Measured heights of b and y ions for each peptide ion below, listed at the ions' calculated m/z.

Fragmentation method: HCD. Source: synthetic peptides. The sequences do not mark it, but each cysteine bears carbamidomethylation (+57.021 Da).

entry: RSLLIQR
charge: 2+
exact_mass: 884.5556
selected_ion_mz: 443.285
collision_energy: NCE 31
msms:
- [175.119, 1000, "y1"]
- [244.140, 40, "b2"]
- [292.200, 30, "b5++"]
- [303.178, 90, "y2"]
- [356.229, 20, "b6++"]
- [357.224, 100, "b3"]
- [416.262, 110, "y3"]
- [470.309, 650, "b4"]
- [529.346, 190, "y4"]
- [583.393, 670, "b5"]
- [642.430, 250, "y5"]
- [711.451, 490, "b6"]
- [729.462, 710, "y6"]

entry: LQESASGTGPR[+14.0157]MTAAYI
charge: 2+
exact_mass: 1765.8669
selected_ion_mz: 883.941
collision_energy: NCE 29
msms:
- [242.150, 1000, "b2"]
- [295.165, 520, "y2"]
- [371.193, 340, "b3"]
- [458.225, 130, "b4"]
- [529.262, 60, "b5"]
- [616.294, 50, "b6"]
- [701.343, 40, "b14++"]
- [736.862, 190, "b15++"]
- [774.363, 40, "b8"]
- [818.393, 130, "b16++"]
- [936.497, 150, "y8"]
- [993.519, 550, "y9"]
- [1094.566, 220, "y10"]
- [1151.588, 500, "y11"]
- [1238.620, 750, "y12"]
- [1309.657, 390, "y13"]
- [1396.689, 560, "y14"]
- [1401.679, 150, "b14"]
- [1472.716, 300, "b15"]
- [1525.732, 620, "y15"]

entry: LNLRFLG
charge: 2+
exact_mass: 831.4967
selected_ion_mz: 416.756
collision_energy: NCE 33
msms:
- [189.123, 40, "y2"]
- [228.134, 160, "b2"]
- [249.163, 30, "b4++"]
- [492.293, 170, "y4"]
- [497.319, 130, "b4"]
- [605.377, 640, "y5"]
- [644.388, 160, "b5"]
- [719.420, 1000, "y6"]
- [757.472, 10, "b6"]